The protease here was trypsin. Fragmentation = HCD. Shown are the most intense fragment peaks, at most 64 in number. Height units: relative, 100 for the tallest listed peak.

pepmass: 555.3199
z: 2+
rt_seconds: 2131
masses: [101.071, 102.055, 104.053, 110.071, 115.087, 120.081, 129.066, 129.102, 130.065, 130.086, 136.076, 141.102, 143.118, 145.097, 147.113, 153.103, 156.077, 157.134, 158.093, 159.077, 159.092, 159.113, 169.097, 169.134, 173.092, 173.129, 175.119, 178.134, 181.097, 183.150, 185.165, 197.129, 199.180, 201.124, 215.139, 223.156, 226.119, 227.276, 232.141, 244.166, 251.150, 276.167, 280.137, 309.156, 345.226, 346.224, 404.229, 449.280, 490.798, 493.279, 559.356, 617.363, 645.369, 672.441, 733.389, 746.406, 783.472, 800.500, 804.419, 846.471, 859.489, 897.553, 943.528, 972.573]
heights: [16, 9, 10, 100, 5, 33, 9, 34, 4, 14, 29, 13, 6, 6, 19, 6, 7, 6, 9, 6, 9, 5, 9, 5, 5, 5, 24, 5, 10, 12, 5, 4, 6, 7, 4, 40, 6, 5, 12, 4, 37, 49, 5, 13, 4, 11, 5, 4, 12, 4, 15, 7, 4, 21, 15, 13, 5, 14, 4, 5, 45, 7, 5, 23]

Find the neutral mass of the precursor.
Neutral mass: 1108.625 Da; formula: (m/z − 1.00728) × 2.

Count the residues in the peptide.
Length: 9 residues.

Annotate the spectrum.
175.119 -> y_1+; 276.167 -> y_2+; 617.363 -> y_5+; 746.406 -> y_6+; 859.489 -> y_7+; 972.573 -> y_8+; 251.150 -> b_2+; 493.279 -> b_4+; 158.093 -> y_1-NH3+; 346.224 -> b_3-H2O+; 223.156 -> a_2+; 102.055 -> imm E; 110.071 -> imm H

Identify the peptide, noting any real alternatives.
HLIELLDTR
Est. probability: 0.99